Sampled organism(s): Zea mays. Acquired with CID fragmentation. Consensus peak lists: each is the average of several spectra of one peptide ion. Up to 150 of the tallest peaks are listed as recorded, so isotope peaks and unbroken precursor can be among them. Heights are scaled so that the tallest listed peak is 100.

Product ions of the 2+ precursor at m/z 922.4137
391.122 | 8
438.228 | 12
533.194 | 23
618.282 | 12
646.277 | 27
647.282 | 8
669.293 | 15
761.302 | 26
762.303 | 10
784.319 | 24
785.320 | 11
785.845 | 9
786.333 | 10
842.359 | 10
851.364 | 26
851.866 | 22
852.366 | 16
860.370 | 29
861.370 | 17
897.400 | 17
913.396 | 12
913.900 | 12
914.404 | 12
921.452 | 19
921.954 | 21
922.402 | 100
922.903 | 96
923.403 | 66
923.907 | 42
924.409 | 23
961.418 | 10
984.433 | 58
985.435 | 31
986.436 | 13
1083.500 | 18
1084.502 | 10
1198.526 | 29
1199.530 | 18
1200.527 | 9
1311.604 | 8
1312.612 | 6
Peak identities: 391.12 internal MGSD, 438.23 y4, 533.19 b6, 618.28 a7, 646.28 b7, 647.28 b7 13C, 669.29 y6, 761.30 b8, 762.30 b8 13C, 784.32 y7, 785.32 y7 13C, 785.85 y15++, 786.33 y7 13C2, 842.36 b9-H2O, 851.36 y16++, 851.87 y16++ 13C, 852.37 y16++ 13C2, 860.37 b9, 861.37 b9 13C, 897.40 y8, 913.40 p-H2O++, 913.90 p-H2O++ 13C, 914.40 p-H2O++ 13C2, 922.40 p++, 922.90 p++ 13C, 923.40 p++ 13C2, 923.91 p++ 13C3, 984.43 y9, 985.44 y9 13C, 986.44 y9 13C2, 1083.50 y10, 1084.50 y10 13C, 1198.53 y11, 1199.53 y11 13C, 1200.53 y11 13C2, 1311.60 y12, 1312.61 y12 13C
Ranked matches:
#1 AAMGSDIDVSLDC(cam)AGFSK | 99%
Explained intensity: 92% | Cleavages seen: 10 of 17 | Stretches of unproven order: G4-D6, C13-A14, G15-K18